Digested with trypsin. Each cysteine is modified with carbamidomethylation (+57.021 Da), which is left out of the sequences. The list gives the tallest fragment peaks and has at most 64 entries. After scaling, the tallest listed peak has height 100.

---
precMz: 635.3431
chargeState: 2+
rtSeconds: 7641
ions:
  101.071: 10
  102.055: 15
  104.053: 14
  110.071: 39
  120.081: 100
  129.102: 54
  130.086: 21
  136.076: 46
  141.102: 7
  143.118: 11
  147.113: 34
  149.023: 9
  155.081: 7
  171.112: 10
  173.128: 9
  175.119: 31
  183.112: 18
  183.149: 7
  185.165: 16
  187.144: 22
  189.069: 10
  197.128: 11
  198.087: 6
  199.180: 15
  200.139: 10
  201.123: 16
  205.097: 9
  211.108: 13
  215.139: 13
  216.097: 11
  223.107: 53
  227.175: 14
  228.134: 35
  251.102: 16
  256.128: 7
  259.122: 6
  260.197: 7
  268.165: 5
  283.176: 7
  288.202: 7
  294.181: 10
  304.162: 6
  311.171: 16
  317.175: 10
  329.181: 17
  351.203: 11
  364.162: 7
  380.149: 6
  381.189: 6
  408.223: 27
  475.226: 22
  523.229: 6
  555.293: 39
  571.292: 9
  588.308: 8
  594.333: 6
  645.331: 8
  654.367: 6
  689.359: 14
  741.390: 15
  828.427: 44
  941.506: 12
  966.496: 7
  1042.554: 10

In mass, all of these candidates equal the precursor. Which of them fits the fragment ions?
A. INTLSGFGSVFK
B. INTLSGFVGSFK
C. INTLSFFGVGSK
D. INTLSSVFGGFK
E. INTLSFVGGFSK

The answer is D.

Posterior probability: 99%
Ion assignments: 120.081 (Imm-F), 129.102 (y1-18), 828.427 (y8), 555.293 (y5), 228.134 (b2), 147.113 (y1), 408.223 (y4), 130.086 (y1-17), 329.181 (b3), 311.171 (b3-18), 741.390 (y7), 211.108 (b2-17), 941.506 (y9), 351.203 (y3), 294.181 (y2), 1042.554 (y10), 200.139 (a2), 654.367 (y6)